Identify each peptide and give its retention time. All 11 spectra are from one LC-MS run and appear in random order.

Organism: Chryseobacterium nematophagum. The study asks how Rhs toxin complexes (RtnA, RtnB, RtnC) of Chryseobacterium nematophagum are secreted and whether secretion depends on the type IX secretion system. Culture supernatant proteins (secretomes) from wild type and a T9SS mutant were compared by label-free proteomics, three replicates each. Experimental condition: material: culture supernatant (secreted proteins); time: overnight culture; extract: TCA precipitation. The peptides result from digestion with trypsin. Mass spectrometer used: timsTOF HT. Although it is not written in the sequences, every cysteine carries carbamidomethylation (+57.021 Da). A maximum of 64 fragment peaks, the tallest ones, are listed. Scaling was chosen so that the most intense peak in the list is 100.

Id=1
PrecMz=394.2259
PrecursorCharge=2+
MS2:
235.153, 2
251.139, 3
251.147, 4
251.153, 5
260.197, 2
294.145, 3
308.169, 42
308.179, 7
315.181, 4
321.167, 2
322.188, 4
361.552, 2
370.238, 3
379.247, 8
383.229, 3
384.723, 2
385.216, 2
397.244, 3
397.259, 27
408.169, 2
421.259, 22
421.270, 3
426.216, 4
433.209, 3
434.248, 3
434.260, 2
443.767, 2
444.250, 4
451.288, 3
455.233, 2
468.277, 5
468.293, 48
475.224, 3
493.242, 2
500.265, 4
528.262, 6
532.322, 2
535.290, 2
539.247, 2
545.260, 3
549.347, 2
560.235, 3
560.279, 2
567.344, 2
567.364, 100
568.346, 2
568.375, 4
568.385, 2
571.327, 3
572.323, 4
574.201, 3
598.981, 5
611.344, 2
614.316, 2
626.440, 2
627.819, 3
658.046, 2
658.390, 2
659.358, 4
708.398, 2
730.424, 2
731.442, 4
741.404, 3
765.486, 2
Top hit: GYVAHLK, 99%
Labelled peaks:
y5 567.364
y4 468.293
y3 397.259
internal VAHL 421.259
y3-H2O 379.247
b5 528.262
internal AHL 322.188
a5 500.265
y2 260.197
precursor-H2O++ 385.216
y6 730.424
RT: 19.4 min

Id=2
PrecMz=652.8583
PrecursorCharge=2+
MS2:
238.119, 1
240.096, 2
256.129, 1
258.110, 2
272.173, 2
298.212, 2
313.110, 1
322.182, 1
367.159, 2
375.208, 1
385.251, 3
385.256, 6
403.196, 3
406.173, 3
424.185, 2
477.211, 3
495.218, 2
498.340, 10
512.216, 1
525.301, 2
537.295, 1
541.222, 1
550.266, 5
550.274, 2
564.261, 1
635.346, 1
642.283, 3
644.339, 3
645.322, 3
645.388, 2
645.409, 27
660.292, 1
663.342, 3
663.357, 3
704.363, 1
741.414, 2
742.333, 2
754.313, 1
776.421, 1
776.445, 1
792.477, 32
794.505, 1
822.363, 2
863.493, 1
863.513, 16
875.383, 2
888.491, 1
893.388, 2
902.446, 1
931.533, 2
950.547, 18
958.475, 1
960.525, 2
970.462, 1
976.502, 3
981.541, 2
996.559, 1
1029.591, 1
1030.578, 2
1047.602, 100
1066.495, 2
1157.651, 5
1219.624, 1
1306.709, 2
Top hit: EQPSAFFILPR, 99%
Labelled peaks:
y9 1047.602
y6 792.477
y5 645.409
y8 950.547
y7 863.513
y4 498.340
y3 385.256
internal PSAFF 550.266
y10-H2O 1157.651
b6-H2O 642.283
precursor-NH3++ 644.339
internal PSAF 403.196
b5-H2O 495.218
b2 258.110
b4-H2O 424.185
y2 272.173
b2-H2O 240.096
y9-NH3 1030.578
internal PSA-H2O 238.119
internal PSA 256.129
y9-H2O 1029.591
b8-H2O 902.446
RT: 51.1 min

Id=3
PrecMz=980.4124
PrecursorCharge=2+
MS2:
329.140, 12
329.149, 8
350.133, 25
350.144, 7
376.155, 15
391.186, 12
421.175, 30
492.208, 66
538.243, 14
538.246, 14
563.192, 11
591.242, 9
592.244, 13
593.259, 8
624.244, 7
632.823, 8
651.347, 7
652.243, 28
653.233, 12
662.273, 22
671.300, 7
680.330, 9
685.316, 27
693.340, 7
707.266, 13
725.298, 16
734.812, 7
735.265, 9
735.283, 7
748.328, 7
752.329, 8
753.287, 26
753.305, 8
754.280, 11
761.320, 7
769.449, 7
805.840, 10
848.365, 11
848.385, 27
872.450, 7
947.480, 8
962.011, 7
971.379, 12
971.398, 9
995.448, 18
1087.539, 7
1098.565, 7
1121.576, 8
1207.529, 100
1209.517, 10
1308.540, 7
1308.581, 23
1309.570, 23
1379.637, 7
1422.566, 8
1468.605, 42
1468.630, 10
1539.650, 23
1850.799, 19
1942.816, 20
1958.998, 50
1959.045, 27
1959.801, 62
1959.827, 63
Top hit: AYDAACTPDFYFFDEK, 99%
Labelled peaks:
y9 1207.529
b5 492.208
precursor 1959.801
y11 1468.605
b4 421.175
b6 652.243
y6 848.385
y5 685.316
b7 753.287
b3 350.133
y12 1539.650
y10 1308.581
y7 995.448
y4 538.246
y3 391.186
y13++ 805.840
precursor-H2O++ 971.398
b12 1422.566
y12-H2O++ 761.320
y11++ 734.812
b7-H2O 735.283
a6 624.244
RT: 51.2 min

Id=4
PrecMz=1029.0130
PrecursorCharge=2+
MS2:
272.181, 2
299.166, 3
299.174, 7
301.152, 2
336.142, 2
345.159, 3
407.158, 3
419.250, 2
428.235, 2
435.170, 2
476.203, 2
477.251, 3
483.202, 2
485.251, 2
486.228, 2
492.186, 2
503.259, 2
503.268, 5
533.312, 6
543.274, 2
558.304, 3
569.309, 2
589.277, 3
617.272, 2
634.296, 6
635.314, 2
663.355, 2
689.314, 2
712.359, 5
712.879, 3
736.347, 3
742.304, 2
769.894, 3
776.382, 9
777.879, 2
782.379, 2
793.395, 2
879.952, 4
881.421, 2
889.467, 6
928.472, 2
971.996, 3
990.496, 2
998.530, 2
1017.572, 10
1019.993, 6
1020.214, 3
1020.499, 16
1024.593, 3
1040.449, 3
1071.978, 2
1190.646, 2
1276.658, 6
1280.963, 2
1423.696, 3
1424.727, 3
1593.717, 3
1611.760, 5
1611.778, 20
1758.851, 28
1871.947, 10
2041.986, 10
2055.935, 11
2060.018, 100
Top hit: NAIFGMFSGDKINETEKR, 99%
Labelled peaks:
y15 1758.851
y14 1611.778
precursor-NH3++ 1020.499
y16 1871.947
y8 1017.572
y6 776.382
b3 299.174
b6 634.296
y7 889.467
precursor-H2O++ 1019.993
y4 533.312
y11 1276.658
y12++ 712.359
internal FSGD 407.158
y17++ 971.996
y12 1423.696
b10 1040.449
b5-NH3 486.228
b6-NH3 617.272
b5-H2O 485.251
y13++ 777.879
internal FGMF 483.202
b5 503.259
b4-H2O 428.235
internal GDK 301.152
RT: 39.2 min

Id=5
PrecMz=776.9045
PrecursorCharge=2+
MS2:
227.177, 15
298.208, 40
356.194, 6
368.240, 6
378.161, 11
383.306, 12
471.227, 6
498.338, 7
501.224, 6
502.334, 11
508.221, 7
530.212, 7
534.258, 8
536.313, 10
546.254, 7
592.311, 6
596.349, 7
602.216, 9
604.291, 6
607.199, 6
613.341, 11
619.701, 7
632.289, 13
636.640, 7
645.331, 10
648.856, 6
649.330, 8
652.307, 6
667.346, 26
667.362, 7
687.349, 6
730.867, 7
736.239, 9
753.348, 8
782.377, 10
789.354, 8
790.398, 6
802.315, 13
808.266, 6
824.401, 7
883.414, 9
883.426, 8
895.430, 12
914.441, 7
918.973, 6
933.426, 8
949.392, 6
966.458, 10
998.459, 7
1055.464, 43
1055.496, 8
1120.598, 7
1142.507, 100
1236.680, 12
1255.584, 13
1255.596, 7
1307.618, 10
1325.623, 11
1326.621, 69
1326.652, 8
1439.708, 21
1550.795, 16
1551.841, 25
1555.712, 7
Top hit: IIAISGDTDMEIFK, 99%
Labelled peaks:
y10 1142.507
y12 1326.621
y9 1055.464
b3 298.208
y5 667.346
y13 1439.708
b2 227.177
y11 1255.584
y4 536.313
y6 782.377
y7 883.426
y5-H2O 649.330
y8 998.459
b5 498.338
RT: 50.7 min

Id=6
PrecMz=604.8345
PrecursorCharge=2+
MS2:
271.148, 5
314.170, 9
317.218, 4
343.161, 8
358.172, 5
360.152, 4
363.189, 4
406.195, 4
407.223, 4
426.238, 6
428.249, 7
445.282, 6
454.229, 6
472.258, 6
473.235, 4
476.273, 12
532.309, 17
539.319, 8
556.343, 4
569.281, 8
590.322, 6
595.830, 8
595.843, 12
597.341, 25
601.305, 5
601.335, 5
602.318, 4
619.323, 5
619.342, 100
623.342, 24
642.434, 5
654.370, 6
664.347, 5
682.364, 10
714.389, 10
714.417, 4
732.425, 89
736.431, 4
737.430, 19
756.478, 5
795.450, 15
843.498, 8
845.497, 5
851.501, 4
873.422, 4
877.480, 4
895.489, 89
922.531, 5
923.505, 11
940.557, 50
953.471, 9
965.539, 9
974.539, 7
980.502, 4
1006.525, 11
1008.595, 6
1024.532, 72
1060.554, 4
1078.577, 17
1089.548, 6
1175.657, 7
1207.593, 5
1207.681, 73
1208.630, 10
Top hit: ALEYLSSQGLK, 99%
Labelled peaks:
y6 619.342
y7 732.425
y8 895.489
y9 1024.532
y5 532.309
y9-H2O 1006.525
b3 314.170
precursor-H2O++ 595.830
y4-NH3 428.249
y4 445.282
b5 590.322
y6-H2O 601.335
internal SSQG 360.152
y6-NH3 602.318
y7-H2O 714.417
y8-H2O 877.480
y3 317.218
internal LEY 406.195
Likely also present: KNDIIFLESK (2+, m/z 603.84): b3 358.172, y3 363.189, y4 476.273, y5 623.342, y9 1078.577
RT: 34.8 min

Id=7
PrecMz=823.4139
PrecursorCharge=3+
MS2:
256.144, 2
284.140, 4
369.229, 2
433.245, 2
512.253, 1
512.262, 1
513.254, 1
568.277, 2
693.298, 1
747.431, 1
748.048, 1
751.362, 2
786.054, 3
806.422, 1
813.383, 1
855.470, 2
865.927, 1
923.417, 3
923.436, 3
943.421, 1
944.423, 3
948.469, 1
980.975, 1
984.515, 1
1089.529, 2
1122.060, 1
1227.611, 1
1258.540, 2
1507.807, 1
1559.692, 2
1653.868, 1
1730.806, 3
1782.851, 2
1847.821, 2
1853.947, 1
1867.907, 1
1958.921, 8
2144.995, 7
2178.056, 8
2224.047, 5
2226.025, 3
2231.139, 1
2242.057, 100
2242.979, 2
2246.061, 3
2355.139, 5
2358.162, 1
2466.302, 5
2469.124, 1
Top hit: LLPWIDGLM[Oxidation]DANEEFFKQTGK, 99%
Labelled peaks:
y19 2242.057
y19-CH4SO 2178.056
y17 1958.921
y18 2144.995
y20 2355.139
y19-H2O 2224.047
internal PW 284.140
y15 1730.806
y16++ 923.417
y7 855.470
internal PW-CO 256.144
y4 433.245
y8 984.515
internal PWID 512.253
y10 1227.611
RT: 60.4 min

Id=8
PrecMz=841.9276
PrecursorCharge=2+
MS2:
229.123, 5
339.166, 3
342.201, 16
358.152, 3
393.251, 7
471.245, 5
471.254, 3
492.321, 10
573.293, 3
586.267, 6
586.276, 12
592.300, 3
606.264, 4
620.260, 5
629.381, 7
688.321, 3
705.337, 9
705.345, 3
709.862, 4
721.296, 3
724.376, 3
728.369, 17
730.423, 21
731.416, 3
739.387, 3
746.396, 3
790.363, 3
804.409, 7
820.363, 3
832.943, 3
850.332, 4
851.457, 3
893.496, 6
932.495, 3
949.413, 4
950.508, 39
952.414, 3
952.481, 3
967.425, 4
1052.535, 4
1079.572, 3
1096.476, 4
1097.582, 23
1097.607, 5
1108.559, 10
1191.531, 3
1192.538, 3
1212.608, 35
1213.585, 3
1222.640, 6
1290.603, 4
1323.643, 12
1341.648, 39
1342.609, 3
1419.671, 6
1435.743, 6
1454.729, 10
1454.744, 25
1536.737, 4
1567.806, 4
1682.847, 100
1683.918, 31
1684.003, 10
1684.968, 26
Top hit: DLLEDFGYTHVFVK, 99%
Labelled peaks:
precursor 1682.847
y8 950.508
y11 1341.648
y10 1212.608
y9 1097.582
y6 730.423
b3 342.201
b5 586.276
y11-H2O 1323.643
y12 1454.729
y4 492.321
y3 393.251
y5 629.381
y7 893.496
b12-H2O 1419.671
b4 471.245
y13 1567.806
b13 1536.737
b11 1290.603
y8-H2O 932.495
b7 790.363
y9-H2O 1079.572
b10 isotope 1192.538
b10 1191.531
RT: 54.3 min

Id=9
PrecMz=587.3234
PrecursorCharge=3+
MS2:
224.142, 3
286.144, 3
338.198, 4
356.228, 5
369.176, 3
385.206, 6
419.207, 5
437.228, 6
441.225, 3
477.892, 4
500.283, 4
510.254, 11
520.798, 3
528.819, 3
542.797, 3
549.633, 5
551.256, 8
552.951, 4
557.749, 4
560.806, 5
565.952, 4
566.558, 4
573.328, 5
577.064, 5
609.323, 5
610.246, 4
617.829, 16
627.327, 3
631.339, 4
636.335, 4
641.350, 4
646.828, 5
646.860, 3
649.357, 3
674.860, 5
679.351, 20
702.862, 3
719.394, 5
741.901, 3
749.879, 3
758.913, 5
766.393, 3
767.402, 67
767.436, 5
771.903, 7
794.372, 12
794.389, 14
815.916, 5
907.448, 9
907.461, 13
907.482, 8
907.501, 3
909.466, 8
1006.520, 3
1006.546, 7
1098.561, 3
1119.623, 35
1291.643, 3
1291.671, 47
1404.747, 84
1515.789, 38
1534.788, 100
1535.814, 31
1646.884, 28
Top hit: LIEIGDLVIDKDNFR, 99%
Labelled peaks:
y12 1404.747
y13++ 767.402
y11 1291.671
y13-H2O 1515.789
y9 1119.623
y14 1646.884
y5 679.351
y10++ 617.829
y7 907.461
y6 794.372
y4 551.256
internal GDLV 385.206
y10-NH3++ 609.323
y3-NH3 419.207
y14+++ 549.633
b6 641.350
y8 1006.520
RT: 50.9 min

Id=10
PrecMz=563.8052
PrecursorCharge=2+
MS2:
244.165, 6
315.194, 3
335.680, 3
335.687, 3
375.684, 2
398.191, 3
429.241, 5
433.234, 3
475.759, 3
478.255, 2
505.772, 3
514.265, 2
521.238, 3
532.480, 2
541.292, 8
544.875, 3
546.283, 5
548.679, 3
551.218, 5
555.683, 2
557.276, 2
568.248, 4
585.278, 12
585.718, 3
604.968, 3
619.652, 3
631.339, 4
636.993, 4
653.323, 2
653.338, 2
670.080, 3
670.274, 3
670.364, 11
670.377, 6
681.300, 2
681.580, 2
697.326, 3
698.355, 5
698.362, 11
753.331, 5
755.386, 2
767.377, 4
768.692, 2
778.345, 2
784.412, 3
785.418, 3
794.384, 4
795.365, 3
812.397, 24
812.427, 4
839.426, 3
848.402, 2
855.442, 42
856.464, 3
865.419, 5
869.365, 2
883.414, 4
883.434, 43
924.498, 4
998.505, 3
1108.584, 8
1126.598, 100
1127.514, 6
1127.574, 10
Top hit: GQRENINAPK, 99%
Labelled peaks:
precursor 1126.598
b8 883.434
a8 855.442
b7 812.397
b5 585.278
a6 670.364
y2 244.165
b6 698.355
b8-H2O 865.419
y4 429.241
b7-H2O 794.384
b5-NH3 568.248
y7 785.418
b7-NH3 795.365
b7-NH3++ 398.191
a5 557.276
RT: 16.7 min

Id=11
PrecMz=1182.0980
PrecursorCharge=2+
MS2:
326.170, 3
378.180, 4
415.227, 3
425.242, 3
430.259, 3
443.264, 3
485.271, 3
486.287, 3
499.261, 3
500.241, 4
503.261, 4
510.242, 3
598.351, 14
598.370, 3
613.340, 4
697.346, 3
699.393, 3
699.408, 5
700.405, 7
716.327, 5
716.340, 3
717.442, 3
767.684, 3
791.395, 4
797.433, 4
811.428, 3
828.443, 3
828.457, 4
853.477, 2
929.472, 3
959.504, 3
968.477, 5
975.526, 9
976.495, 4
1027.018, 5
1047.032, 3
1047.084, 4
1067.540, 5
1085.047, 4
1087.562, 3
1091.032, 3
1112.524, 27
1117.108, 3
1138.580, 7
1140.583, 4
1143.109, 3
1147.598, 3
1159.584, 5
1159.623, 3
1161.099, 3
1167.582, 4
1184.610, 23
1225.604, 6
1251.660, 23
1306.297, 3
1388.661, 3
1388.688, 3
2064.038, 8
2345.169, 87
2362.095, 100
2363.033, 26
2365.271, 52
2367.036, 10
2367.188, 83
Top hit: ALDKGITEFYLPAIDSESHEK, 99%
Labelled peaks:
y10 1112.524
b11 1251.660
b6 598.351
b9 975.526
y18 2064.038
b10 1138.580
y11 1225.604
y17++ 968.477
y6 716.327
b7 699.408
y4 500.241
y12 1388.661
b8 828.443
b5 485.271
b8-NH3 811.428
RT: 44.9 min